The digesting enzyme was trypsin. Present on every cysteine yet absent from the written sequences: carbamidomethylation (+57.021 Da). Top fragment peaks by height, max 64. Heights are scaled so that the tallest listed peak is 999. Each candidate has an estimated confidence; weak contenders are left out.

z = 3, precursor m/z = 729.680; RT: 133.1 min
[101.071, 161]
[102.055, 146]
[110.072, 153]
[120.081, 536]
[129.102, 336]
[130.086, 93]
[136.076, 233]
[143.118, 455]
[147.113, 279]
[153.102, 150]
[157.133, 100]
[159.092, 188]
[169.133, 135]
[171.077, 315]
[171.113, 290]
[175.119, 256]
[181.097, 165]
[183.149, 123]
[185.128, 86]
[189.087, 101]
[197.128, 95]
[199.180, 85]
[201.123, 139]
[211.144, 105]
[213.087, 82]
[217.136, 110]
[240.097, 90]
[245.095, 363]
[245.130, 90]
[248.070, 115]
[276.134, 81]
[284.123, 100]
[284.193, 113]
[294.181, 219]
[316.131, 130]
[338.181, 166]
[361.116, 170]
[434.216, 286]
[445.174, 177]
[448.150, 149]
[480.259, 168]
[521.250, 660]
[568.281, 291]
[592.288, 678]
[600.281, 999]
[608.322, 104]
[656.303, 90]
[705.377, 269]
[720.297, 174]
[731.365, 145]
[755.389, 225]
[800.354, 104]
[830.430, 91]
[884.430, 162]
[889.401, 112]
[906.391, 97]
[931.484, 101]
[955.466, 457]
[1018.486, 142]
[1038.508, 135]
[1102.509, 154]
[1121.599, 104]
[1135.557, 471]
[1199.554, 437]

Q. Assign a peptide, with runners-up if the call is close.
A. GILSCEASAVPM(+15.99)AEFQWFK
P(correct): 0.99

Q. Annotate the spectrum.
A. 101.071 (imm. Q); 102.055 (imm. E); 120.081 (imm. F); 129.102 (y1-H2O+); 130.086 (y1-NH3+); 143.118 (a2+); 147.113 (y1+); 153.102 (b2-H2O+); 159.092 (imm. W); 171.113 (b2+); 284.193 (b3+); 294.181 (y2+); 316.131 (PM(+15.99)A internal); 361.116 (CEA internal); 445.174 (PM(+15.99)AE internal); 448.150 (SCEA internal); 480.259 (y3+); 568.281 (y9-CH4SO++); 600.281 (y9++); 608.322 (y4+); 720.297 (PM(+15.99)AEFQ internal); 755.389 (y5+); 800.354 (b8-H2O+); 884.430 (y6+); 889.401 (b9+); 955.466 (y7+); 1038.508 (y8-CH4SO+); 1102.509 (y8+); 1135.557 (y9-CH4SO+); 1199.554 (y9+)

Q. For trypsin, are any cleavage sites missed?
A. No missed cleavages.